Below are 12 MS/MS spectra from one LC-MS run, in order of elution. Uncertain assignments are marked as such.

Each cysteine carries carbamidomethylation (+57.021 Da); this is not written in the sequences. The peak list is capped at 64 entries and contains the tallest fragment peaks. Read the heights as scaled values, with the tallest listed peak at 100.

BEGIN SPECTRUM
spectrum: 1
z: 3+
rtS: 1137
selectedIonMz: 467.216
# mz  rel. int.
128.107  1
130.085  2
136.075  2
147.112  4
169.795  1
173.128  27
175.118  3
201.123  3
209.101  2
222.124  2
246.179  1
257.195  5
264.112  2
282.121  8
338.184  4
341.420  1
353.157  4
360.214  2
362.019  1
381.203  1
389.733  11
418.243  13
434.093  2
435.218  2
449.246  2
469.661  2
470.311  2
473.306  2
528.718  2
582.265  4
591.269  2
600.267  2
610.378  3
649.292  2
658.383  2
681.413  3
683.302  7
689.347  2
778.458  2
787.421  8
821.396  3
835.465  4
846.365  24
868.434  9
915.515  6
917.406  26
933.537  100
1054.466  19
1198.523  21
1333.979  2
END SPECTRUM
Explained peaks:
  175.118 y1 +R
  338.184 y2 +Y
  683.302 y5 +TDE
  846.365 y6 +Y
  917.406 y7 +A
  1054.466 y8 +H
  1198.523 y10 +SG
  649.292 y11 2+ +V
  201.123 b2 +TV
  173.128 a2
  264.112 int SGH-H2O
  282.121 int SGH
  353.157 int SGHA
  136.075 Imm-Y
Likeliest peptide: TVSGHAYTDEYR at M+1
Confidence: almost certain, 99%
Mods: none | Calculated mass: 1397.6212 Da | Intensity explained: 42% | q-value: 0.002

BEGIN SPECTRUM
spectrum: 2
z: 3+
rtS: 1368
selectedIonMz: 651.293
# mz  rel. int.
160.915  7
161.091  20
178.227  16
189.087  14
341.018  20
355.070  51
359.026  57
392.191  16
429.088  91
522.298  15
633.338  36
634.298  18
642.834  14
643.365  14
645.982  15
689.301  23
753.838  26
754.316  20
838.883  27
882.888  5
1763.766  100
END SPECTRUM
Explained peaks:
  689.301 y13 2+
  753.838 y14 2+ +E
  838.883 y16 2+ +GI
  1763.766 y17 +S
  189.087 b2 +TS
  161.091 a2
Likeliest peptide: TSSGIEFN(deam)TAGHSNQESGK
Confidence: less likely, 25%
Alternative assignments: TSSGIEFNTAGHSN(deam)QESGK - less likely, 20%; TSSGIEFNTAGHSNQ(deam)ESGK - less likely, 10%

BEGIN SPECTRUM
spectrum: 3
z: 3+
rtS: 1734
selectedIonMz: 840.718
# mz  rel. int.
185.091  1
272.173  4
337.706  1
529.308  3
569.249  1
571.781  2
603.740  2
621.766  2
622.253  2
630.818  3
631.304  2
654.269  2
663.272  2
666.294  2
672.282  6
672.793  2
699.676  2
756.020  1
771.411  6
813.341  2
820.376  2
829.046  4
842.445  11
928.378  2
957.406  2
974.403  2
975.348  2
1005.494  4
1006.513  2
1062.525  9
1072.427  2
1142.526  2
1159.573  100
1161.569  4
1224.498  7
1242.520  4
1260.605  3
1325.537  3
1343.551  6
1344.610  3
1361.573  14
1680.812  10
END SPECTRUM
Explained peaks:
  272.173 y2 +PR
  529.308 y5 +GSL
  771.411 y7 +NQ
  842.445 y8 +A
  1005.494 y9 +Y
  1062.525 y10 +G
  1159.573 y11 +P
  630.818 y12 2+ +T
  185.091 b2 +SP
  666.294 b7
  813.341 b8 +F
  928.378 b9 +N(deam)
  1072.427 b11 +GS
  1361.573 b14 +STT
  571.781 y11-NH3 2+
  1242.520 b13-H2O
  621.766 b13-H2O 2+
  622.253 b13-NH3 2+
  1343.551 b14-H2O
  672.282 b14-H2O 2+
Likeliest peptide: SPTAGHDFN(deam)GSSTTPGYANQGSLPR
Confidence: highly likely, 95%
Mods: deamidation on N9 | Calculated mass: 2519.1313 Da | Intensity explained: 75% | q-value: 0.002

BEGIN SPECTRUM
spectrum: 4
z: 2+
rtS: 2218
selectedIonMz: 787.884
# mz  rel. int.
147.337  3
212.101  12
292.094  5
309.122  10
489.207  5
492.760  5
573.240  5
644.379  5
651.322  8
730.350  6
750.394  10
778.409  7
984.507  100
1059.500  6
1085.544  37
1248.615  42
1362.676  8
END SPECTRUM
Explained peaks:
  644.379 y5
  984.507 y8 +PNE
  492.760 y8 2+
  1085.544 y9 +T
  1248.615 y10 +Y
  1362.676 y11 +N
  730.350 y12 2+ +P
  212.101 b2 +NP
  489.207 b4 +NY
  309.122 b3-NH3
  573.240 b5-NH3
Likeliest peptide: NPNYTPNEQDILR at M+1
Confidence: almost certain, 99%
Mods: none | Calculated mass: 1572.7532 Da | Intensity explained: 86% | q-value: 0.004

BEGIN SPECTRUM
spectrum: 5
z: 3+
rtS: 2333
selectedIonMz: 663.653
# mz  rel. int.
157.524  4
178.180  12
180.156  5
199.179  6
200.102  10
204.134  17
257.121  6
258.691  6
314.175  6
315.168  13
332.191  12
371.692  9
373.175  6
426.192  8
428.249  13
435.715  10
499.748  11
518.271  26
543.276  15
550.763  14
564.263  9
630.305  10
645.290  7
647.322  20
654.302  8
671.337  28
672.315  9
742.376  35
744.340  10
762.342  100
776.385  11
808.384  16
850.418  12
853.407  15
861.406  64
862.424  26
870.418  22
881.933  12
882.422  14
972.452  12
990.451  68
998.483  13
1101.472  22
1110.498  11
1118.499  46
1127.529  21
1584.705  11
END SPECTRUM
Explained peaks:
  204.134 y2 +GK
  332.191 y3 +Q
  518.271 y4 +W
  647.322 y5 +E
  762.342 y6 +D
  861.406 y7 +V
  990.451 y8 +E
  1118.499 y9 +Q
  315.168 b3 +ADK
  428.249 b4 +L
  543.276 b5 +D
  671.337 b6 +Q
  742.376 b7 +A
  371.692 b7 2+
  870.418 b8 +Q
  435.715 b8 2+
  998.483 b9 +Q
  499.748 b9 2+
  1127.529 b10 +E
  564.263 b10 2+
  744.340 y6-H2O
  972.452 y8-H2O
  1101.472 y9-NH3
  550.763 y9-H2O 2+
  654.302 b6-NH3
  853.407 b8-NH3
  1110.498 b10-NH3
  200.102 int QA
Likeliest peptide: ADKLDQAQQEVDEWQGK at M+1
Confidence: almost certain, 99%
Mods: none | Calculated mass: 1986.9283 Da | Intensity explained: 78% | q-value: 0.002

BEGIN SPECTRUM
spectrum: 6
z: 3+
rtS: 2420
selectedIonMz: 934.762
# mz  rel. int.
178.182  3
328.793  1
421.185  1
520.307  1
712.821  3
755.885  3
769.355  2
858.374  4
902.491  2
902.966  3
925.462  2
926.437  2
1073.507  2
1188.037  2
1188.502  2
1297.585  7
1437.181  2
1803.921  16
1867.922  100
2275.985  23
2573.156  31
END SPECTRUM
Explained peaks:
  421.185 y4
  1297.585 y12
  2275.985 y20
  1188.037 y21 2+ +V
  2573.156 y23 +PT
Likeliest peptide: IDPTVTMM(ox)QVEDKPDVTYSDVGGCK at M+1
Confidence: less likely, 35%
Alternative assignments: IDPTVTM(ox)MQVEDKPDVTYSDVGGCK at M+1 - less likely, 25%

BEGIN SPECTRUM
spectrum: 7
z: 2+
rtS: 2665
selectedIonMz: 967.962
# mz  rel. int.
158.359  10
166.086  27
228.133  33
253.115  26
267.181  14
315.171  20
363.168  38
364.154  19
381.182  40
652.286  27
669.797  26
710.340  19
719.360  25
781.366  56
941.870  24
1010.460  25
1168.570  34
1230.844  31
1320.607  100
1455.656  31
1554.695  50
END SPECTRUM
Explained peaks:
  166.086 y1 +F
  253.115 y2 +S
  381.182 y3 +Q
  781.366 b6
  1010.460 b8 +TQ
  1455.656 b13
  363.168 y3-H2O
  364.154 y3-NH3
  669.797 b12-H2O 2+
  228.133 int VQ
Likeliest peptide: EYTCKVTQGTTSVVQSF
Confidence: highly likely, 90%
Mods: only the fixed ones | Calculated mass: 1933.9091 Da | Intensity explained: 47% | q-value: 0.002

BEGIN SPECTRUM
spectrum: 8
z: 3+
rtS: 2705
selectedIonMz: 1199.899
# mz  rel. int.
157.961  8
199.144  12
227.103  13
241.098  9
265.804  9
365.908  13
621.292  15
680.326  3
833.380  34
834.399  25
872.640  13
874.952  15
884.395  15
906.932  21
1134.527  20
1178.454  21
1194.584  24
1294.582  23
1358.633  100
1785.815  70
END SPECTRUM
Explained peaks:
  833.380 y7
  1358.633 y12
  199.144 b2 +VV
  1785.815 b16
  227.103 int EP
Likeliest peptide: VVVSFNVNHTVDSEEEPEINPNADKPDLGEM(ox)R at M+1
Confidence: about even, 55%

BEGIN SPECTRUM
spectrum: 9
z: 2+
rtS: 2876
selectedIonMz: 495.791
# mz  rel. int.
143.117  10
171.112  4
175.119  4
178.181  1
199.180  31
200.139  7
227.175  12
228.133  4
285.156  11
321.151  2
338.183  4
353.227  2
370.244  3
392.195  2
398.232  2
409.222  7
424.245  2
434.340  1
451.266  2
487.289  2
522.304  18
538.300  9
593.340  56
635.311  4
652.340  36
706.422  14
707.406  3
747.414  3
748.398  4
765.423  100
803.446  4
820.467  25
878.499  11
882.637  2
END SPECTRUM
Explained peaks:
  175.119 y1 +R
  338.183 y2 +Y
  409.222 y3 +A
  522.304 y4 +L
  593.340 y5 +A
  706.422 y6 +I
  820.467 y7 +N
  171.112 b2 +GL
  285.156 b3 +N
  321.151 y2-NH3
  392.195 y3-NH3
  803.446 y7-NH3
  451.266 b5-H2O
  143.117 a2
  200.139 int LN-CO
  228.133 int LN
Likeliest peptide: GLNIALAYR
Confidence: almost certain, 99%
Mods: none | Calculated mass: 989.5658 Da | Intensity explained: 43% | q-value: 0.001

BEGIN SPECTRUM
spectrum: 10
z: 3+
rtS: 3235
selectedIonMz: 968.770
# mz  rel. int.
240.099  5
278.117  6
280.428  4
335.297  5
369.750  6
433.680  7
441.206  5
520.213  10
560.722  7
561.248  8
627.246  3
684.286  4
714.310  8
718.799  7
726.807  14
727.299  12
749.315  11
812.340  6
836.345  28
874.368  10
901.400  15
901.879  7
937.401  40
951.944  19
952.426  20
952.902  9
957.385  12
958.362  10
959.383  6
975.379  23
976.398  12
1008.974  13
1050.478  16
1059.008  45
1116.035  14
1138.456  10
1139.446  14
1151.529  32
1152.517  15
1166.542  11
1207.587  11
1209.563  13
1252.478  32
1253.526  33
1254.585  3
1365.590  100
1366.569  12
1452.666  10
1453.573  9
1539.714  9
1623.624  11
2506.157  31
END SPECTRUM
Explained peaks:
  520.213 y4
  749.315 y6 +TQ
  836.345 y7 +S
  937.401 y8 +T
  1050.478 y9 +L
  1151.529 y10 +T
  1539.714 y14
  441.206 b4
  714.310 b7 +SAD
  975.379 b9 +CT
  1138.456 b10 +Y
  1252.478 b11 +N
  1365.590 b12 +L
  957.385 b9-H2O
  958.362 b9-NH3
Likeliest peptide: TPQNSADCTYNLSSTLTLTSTQYNSH
Confidence: highly likely, 90%
Mods: only the fixed ones | Calculated mass: 2903.2879 Da | Intensity explained: 44% | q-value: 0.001

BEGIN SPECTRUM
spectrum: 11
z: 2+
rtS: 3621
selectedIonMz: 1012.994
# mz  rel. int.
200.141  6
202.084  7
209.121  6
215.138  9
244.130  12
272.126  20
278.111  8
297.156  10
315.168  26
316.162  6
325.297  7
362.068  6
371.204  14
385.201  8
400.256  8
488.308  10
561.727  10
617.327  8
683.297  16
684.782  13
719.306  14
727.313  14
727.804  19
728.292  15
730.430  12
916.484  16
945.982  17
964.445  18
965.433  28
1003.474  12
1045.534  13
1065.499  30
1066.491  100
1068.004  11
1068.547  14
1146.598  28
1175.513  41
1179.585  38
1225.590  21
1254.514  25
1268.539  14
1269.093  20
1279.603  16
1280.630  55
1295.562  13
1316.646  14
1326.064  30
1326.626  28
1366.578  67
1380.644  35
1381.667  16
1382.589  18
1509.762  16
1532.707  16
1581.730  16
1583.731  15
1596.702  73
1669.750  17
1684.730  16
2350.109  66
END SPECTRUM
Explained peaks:
  488.308 y4
  730.430 y6 +LE
  916.484 y8 +AD
  1045.534 y9 +E
  1146.598 y10 +T
  1380.644 y12 +SM(ox)
  1596.702 y14 +SE
  315.168 b3 +ISN
  1316.646 y12-CH4SO
  297.156 b3-H2O
  1003.474 parent-H2O 2+
Likeliest peptide: ISNLSESM(ox)TEADLEELVK at M+1
Confidence: highly likely, 90%
Mods: oxidation on M8 | Calculated mass: 2022.9667 Da | Intensity explained: 20% | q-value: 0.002

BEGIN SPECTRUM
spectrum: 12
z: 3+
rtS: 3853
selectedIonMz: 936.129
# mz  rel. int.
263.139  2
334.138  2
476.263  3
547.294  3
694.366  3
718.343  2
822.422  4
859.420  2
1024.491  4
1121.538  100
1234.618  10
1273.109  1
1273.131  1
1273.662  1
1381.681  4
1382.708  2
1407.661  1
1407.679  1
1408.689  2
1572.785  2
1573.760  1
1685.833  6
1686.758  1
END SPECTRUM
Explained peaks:
  263.139 y2 +PF
  476.263 y4 +GR
  547.294 y5 +A
  694.366 y6 +F
  822.422 y7 +Q
  1024.491 y9 +SD
  1121.538 y10 +P
  1234.618 y11 +L
  1381.681 y12 +F
  1572.785 b14
  1685.833 b15 +L
  1407.679 b13-H2O
  1408.689 b13-NH3
  334.138 int GFE
Likeliest peptide: EVKPGFESTVSYTFLPSDQFAGRPF
Confidence: highly likely, 90%
Mods: none | Calculated mass: 2805.3650 Da | Intensity explained: 92% | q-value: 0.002

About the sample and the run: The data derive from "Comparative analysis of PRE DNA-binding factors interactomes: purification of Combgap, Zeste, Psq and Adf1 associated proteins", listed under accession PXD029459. Taxonomy: Drosophila melanogaster. Affinity purification coupled to mass spectrometry was used to identify proteins associated with four Polycomb Response Element DNA-binding factors (Combgap, Psq, Zeste and Adf1) in Drosophila. Nuclear extracts from S2 cells were immunoprecipitated with polyclonal antibodies against each factor or with non-immune rabbit IgG as a control, each in triplicate. Sample conditions: strain: S2 cells; material: nuclear extract; extract: immunoprecipitation eluate. Cleaved with trypsin. The data come from Orbitrap Fusion Lumos.